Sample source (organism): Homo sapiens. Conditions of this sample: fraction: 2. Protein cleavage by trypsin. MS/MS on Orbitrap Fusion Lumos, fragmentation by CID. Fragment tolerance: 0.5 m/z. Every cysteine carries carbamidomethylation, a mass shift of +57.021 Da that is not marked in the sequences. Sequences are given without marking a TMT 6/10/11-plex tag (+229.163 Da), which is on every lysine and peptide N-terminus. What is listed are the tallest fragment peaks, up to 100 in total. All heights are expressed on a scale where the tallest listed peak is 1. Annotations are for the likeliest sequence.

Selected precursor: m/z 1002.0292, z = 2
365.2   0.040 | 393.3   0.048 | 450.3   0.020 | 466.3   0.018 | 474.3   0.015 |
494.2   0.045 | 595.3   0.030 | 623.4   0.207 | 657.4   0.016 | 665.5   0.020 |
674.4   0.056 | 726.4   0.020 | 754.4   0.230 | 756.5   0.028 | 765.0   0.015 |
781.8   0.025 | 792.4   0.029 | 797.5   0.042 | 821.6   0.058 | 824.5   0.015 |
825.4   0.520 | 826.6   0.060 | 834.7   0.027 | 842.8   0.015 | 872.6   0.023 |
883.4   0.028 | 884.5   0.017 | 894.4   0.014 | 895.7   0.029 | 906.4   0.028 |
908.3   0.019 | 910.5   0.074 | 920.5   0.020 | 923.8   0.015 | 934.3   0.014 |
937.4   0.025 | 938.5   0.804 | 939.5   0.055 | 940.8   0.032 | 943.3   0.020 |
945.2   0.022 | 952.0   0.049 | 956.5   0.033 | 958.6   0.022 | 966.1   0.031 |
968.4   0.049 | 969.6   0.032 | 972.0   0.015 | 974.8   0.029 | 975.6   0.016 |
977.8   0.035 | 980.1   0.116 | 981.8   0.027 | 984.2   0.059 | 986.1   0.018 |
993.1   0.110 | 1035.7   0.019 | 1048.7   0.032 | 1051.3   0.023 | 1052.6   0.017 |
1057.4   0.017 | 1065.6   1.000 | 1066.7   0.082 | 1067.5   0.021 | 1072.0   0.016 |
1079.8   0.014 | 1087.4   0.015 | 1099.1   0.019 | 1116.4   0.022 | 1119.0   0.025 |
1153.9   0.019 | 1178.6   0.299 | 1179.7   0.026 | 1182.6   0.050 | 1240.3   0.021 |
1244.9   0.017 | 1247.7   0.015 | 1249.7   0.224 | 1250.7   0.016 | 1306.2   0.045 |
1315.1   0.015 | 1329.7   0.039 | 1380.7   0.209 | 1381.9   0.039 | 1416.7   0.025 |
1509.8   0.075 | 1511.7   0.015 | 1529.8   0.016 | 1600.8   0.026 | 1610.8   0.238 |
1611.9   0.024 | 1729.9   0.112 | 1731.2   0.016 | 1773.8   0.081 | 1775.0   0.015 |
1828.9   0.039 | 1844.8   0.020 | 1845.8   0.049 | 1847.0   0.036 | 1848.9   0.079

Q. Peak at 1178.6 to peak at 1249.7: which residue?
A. gap=71.1; residue=alanine (A); residue mass=71.0

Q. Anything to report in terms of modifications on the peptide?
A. Modifications to report: none.

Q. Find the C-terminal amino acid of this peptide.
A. That is arginine (R).

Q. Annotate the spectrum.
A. y6 at 674.4, y7 +F at 821.6, y9 +PF at 1065.6, y10 +L at 1178.6, y11 +A at 1249.7, y12 +M at 1380.7, y13 +E at 1509.8, y14 +T at 1610.8, b1 +Y at 393.3, b2 +T at 494.2, b3 +E at 623.4, b4 +M at 754.4, b5 +A at 825.4, b6 +L at 938.5, b8 +PF at 1182.6, b9 +F at 1329.7, b10 +S at 1416.7, b11 +L at 1529.8, b12 +A at 1600.8, b13 +E at 1729.9, b14 +V at 1828.9, y9-NH3 at 1048.7, a1 at 365.2, a3 at 595.3, a5 at 797.5, a6 at 910.5, precursor-H2O 2+ at 993.1, b5 M+1 at 826.6, b6 M+1 at 939.5, y9 M+1 at 1066.7, y10 M+1 at 1179.7, y11 M+1 at 1250.7, y12 M+1 at 1381.9, y14 M+1 at 1611.9

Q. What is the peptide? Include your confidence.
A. YTEMALPFFSLAEVR, probability 0.99

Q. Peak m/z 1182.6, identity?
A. The identity of the m/z 1182.6 peak is b8: the first 8 residues (YTEMALPF), charge 1+.

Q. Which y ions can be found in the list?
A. y6, y7, y9, y10, y11, y12, y13 and y14.

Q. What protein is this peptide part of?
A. Myogenesis-regulating glycosidase (MYORG, Q6NSJ0), residues 490 to 504.